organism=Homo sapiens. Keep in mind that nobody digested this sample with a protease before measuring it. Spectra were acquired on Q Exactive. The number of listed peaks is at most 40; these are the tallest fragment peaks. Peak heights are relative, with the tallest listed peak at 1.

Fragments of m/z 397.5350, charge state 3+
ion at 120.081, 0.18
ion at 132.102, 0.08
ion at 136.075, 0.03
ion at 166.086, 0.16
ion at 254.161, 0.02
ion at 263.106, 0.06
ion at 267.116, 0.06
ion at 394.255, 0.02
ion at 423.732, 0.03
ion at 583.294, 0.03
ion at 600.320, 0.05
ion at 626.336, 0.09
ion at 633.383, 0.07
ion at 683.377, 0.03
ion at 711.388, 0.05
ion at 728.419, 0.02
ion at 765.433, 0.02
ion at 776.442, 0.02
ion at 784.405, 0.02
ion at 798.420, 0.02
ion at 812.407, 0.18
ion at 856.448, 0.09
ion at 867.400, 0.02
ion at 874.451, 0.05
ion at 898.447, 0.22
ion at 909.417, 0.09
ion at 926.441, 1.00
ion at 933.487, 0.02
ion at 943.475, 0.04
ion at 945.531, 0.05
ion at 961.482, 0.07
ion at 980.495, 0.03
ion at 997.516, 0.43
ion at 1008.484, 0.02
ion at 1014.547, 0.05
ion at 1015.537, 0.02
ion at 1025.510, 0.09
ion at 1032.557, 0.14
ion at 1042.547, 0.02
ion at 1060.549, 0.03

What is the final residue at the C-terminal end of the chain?
Residue: phenylalanine (F).

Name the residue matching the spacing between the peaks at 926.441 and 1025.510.
Gap 99.069: valine (V), residue mass 99.068.

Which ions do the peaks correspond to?
166.09: y(1) +F, 254.16: b(2) +RP, 626.34: b(5) +RTD, 926.44: b(8) +GEN, 1025.51: b(9) +V, 909.42: b(8)-NH3, 1008.48: b(9)-NH3, 898.45: a(8), 997.52: a(9), 120.08: immonium F

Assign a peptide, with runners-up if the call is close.
RPRTDGENVF
Chance of being right: 99%
Runners-up: -

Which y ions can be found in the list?
y1.

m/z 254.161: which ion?
That peak, m/z 254.161, is b(2): the first 2 residues (RP), charge 1+.

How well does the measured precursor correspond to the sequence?
Theory gives m/z 397.5353; the error is then -0.7 ppm.

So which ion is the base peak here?
m/z 926.441 is due to b(8), that is, the first 8 residues (RPRTDGEN), charge 1+.